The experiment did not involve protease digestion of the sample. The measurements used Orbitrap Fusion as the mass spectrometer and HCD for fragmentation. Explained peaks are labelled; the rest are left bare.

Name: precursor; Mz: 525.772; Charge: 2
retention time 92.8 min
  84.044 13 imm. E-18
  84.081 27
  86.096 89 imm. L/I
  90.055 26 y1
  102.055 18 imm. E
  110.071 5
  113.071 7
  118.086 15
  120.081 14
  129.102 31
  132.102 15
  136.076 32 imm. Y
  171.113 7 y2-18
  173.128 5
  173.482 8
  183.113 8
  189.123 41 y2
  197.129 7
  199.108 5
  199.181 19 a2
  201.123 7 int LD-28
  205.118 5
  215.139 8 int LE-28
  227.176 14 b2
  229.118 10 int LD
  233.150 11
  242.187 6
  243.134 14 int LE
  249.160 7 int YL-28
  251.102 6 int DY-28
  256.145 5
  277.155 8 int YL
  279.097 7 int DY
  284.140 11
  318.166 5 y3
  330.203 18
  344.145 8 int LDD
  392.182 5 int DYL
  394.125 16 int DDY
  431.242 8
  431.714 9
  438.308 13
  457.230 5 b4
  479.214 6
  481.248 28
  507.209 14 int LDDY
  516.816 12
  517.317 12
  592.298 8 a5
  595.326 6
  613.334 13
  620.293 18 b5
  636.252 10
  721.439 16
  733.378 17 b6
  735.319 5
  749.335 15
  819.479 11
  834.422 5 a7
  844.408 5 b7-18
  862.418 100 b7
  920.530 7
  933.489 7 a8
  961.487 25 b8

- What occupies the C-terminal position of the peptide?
  A, that is, alanine.

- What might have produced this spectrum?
  LLDDYLEVA
P(correct): 99%